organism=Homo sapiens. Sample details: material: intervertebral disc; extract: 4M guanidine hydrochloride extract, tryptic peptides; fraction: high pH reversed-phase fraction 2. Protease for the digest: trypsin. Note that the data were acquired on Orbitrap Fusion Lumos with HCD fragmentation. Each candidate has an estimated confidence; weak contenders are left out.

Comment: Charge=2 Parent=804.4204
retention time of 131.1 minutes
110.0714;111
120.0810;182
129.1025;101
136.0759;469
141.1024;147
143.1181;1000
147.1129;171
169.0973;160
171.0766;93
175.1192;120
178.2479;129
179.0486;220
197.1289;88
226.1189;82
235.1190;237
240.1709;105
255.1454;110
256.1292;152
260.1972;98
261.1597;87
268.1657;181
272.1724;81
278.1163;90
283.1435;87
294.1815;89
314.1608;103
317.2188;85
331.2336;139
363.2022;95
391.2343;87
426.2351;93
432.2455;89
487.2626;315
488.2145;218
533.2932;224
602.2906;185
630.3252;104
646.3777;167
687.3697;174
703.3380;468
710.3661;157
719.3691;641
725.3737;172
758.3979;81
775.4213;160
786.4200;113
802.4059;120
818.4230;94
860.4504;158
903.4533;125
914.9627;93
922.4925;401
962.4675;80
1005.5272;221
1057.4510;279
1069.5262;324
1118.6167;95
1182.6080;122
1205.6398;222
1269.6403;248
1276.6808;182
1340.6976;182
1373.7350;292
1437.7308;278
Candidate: (+57.02)-LPASLM(+15.99)FEISDALK
ID confidence: 80%
Other possibilities: none of these - 20%
Neutral mass: 1606.826 Da
Fragment assignments:
ion	m/z
y1	147.1129
y2	260.1972
y3	331.2336
y5	533.2932
y6	646.3777
y7	775.4213
y8	922.4925
y9	1069.5262
y10	1182.6080
y11	1269.6403
y13	1437.7308
y13++	719.3691
b2	268.1657
b4	426.2351
b8	962.4675
y1-H2O	129.1025
y7-NH3	758.3979
y9-CH4SO	1005.5272
y10-CH4SO	1118.6167
y11-CH4SO	1205.6398
y12-CH4SO	1276.6808
y13-CH4SO	1373.7350
y13-CH4SO++	687.3697
y13-H2O++	710.3661
a1	143.1181
a2	240.1709
internal-PA-CO	141.1024
internal-PA	169.0973
internal-PAS	256.1292
immonium F	120.0810